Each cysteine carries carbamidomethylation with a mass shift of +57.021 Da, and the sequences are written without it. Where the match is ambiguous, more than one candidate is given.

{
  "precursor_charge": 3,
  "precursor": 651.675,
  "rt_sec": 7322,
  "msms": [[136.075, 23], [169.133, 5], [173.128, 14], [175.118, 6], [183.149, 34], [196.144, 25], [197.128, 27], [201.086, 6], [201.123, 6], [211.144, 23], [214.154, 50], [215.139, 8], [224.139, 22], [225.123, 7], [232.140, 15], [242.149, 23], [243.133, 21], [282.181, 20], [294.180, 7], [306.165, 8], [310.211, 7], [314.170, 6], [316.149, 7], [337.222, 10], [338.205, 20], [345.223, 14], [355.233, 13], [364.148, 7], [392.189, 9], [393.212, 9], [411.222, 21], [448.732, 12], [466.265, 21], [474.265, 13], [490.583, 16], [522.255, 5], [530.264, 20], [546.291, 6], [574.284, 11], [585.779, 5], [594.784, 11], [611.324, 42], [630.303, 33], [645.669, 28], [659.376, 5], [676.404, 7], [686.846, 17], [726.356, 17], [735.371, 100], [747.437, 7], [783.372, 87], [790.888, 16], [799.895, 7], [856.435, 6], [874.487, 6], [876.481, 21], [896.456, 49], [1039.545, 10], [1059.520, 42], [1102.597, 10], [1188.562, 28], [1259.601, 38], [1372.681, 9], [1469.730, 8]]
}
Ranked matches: {"QLLEPLAEYLGDHEIGR": "firm, 99%"}
PTMs: none | Monoisotopic mass: 1952.0003 Da | Explained intensity: 87% | Protein: L-ornithine N(5)-monooxygenase (pvdA, Q51548) | Residues: 362-378 | Species: Pseudomonas aeruginosa
Assigned peaks: 136.075: imm Y; 175.118: y1; 183.149: int(PL-CO); 201.086: int(AE); 211.144: int(PL); 214.154: a2; 215.139: int(LE-CO); 224.139: b2-H2O; 225.123: b2-NH3; 232.140: y2; 242.149: b2; 243.133: int(LE); 282.181: int(PLA); 306.165: y5++; 314.170: int(LAE); 337.222: b3-H2O; 338.205: b3-NH3; 345.223: y3; 355.233: b3; 364.148: int(AEY); 392.189: y7++; 411.222: int(EPLA); 448.732: y8++; 466.265: b4-H2O; 474.265: y4; 530.264: y9++; 574.284: int(PLAEY); 585.779: y10-H2O++; 594.784: y10++; 611.324: y5; 630.303: y11++; 645.669: prec-H2O+++; 676.404: b6-H2O; 686.846: y12++; 726.356: y6; 735.371: y13++; 747.437: b7-H2O; 783.372: y7; 790.888: y14-H2O++; 799.895: y14++; 856.435: y15++; 876.481: b8-H2O; 896.456: y8; 1039.545: b9-H2O; 1059.520: y9; 1188.562: y10; 1259.601: y11; 1372.681: y12; 1469.730: y13

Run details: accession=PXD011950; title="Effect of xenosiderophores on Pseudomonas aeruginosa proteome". Sample origin: Pseudomonas aeruginosa PAO1. Recorded for this sample: strain: PAO1; material: cell lysate; medium: iron-starvation medium. Proteins were digested with trypsin. The mass spectrometer was Q Exactive.